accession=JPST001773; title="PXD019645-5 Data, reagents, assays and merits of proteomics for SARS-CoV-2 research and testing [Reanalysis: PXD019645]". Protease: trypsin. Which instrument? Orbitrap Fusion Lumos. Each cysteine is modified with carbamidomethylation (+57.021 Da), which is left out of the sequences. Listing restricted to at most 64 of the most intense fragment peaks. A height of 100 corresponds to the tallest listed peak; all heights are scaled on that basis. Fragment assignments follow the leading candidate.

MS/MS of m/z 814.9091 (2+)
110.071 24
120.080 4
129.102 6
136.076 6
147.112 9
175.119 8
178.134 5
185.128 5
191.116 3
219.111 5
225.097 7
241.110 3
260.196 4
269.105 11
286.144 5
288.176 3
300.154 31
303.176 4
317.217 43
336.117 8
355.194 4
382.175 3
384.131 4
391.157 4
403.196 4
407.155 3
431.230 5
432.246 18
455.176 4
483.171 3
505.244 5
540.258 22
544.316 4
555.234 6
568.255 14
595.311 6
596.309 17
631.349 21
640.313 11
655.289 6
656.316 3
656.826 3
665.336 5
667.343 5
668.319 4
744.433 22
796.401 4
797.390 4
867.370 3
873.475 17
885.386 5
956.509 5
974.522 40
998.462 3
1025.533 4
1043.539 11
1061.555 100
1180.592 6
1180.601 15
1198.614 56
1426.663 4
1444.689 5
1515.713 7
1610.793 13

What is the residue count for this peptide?
Residues: 14.

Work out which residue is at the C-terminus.
Arginine (R).

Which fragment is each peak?
ion	m/z
y1	175.119
y2	303.176
y3	431.230
y4	544.316
y5	631.349
y6	744.433
y7	873.475
y8	974.522
y9	1061.555
y10	1198.614
y11++	665.336
y12	1444.689
y13	1515.713
b2	185.128
b3	300.154
b5	568.255
b6	655.289
b8	885.386
b9	998.462
y8-H2O	956.509
y9-H2O	1043.539
y10-H2O	1180.601
y11-H2O++	656.316
y11-NH3++	656.826
y12-H2O	1426.663
b8-H2O	867.370
a5	540.258
int HS	225.097
int MH-CO	241.110
int MH	269.105
int DMH	384.131
immonium H	110.071

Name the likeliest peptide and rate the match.
LADMHSTEISLQQR
Assignment confidence: very strong

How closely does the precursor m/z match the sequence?
The calculated m/z comes out at 814.9067, for an error of +3.0 ppm.

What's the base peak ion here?
The signal at m/z 1061.555 corresponds to y9, namely the last 9 residues (STEISLQQR), charge 1+.

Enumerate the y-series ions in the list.
y1, y2, y3, y4, y5, y6, y7, y8, y9, y10, y11, y12 and y13.

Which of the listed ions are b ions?
b2, b3, b5, b6, b8 and b9.